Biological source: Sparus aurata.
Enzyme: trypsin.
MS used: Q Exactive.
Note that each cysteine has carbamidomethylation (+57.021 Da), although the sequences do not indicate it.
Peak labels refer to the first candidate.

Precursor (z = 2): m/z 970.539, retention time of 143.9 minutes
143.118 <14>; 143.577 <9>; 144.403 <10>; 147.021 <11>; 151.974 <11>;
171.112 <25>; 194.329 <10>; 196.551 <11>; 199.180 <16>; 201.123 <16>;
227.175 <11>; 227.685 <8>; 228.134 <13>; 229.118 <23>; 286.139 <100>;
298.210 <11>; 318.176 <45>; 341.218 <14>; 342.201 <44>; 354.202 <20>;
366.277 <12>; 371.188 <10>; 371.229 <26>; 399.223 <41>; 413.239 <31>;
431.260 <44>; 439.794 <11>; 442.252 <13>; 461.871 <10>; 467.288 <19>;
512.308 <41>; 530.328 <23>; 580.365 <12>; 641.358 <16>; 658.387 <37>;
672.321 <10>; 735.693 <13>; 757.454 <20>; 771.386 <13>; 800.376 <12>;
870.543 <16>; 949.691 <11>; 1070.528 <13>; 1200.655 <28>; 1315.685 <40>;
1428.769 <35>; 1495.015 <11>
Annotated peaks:
mz,ion
318.176,y3
431.260,y4
530.328,y5
658.387,y6
757.454,y7
870.543,y8
1200.655,y11
1315.685,y12
1428.769,y13
171.112,b2
286.139,b3
399.223,b4
512.308,b5
1070.528,b10
641.358,y6-NH3
143.118,a2
371.229,a4
199.180,int LL-CO
201.123,int DL-CO
227.175,int LL
228.134,int VQ
229.118,int DL
341.218,int QIV
342.201,int DLL
Leading candidate: AVDLLLDSDQIVQVLGNK
Probability: 99%
Modified residues: none
Bond coverage: 12 of 17
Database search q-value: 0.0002